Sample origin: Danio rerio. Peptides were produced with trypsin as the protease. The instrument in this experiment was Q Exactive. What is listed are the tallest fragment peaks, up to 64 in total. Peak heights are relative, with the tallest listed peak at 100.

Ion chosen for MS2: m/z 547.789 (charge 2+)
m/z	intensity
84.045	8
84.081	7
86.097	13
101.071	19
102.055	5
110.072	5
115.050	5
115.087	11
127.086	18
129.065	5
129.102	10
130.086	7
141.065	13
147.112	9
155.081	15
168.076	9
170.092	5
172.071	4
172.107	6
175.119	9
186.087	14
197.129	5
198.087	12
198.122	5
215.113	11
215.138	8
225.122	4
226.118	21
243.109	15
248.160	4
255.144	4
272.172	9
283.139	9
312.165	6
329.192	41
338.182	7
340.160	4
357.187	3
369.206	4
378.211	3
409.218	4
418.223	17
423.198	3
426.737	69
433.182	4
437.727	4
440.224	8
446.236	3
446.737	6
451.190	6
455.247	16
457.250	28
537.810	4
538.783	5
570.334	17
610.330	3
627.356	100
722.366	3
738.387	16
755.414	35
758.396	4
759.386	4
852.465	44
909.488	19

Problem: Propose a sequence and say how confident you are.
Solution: GGAGPQGLQGPR
Conf.: almost certain

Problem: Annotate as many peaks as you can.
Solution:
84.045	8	Q-NH3 immonium
84.081	7	?
86.097	13	L/I immonium
101.071	19	Q immonium
102.055	5	?
110.072	5	?
115.050	5	b2
115.087	11	?
127.086	18	int(GP-CO)
129.065	5	int(GA)
129.102	10	?
130.086	7	?
141.065	13	?
147.112	9	?
155.081	15	int(GP)
168.076	9	b3-H2O
170.092	5	?
172.071	4	?
172.107	6	?
175.119	9	y1
186.087	14	b3
197.129	5	?
198.087	12	?
198.122	5	int(PQ-CO)
215.113	11	a4
215.138	8	?
225.122	4	?
226.118	21	int(PQ)
243.109	15	b4
248.160	4	?
255.144	4	y2-NH3
272.172	9	y2
283.139	9	int(GPQ)
312.165	6	y3-NH3
329.192	41	y3
338.182	7	?
340.160	4	b5
357.187	3	?
369.206	4	?
378.211	3	y7++
409.218	4	?
418.223	17	y8-NH3++
423.198	3	?
426.737	69	y8++
433.182	4	?
437.727	4	?
440.224	8	y4-NH3
446.236	3	?
446.737	6	y9-NH3++
451.190	6	b6-NH3
455.247	16	y9++
457.250	28	y4
537.810	4	?
538.783	5	p-H2O++
570.334	17	y5
610.330	3	y6-NH3
627.356	100	y6
722.366	3	?
738.387	16	y7-NH3
755.414	35	y7
758.396	4	?
759.386	4	?
852.465	44	y8
909.488	19	y9

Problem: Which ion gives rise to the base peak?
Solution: m/z 627.356, ion y6, the last 6 residues (GLQGPR), charge 1+.

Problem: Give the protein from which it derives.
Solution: Collagen type II, alpha-1b (col2a1b, L0S5L0), residues 714 to 725; the same sequence is also encoded elsewhere (other genes: 1).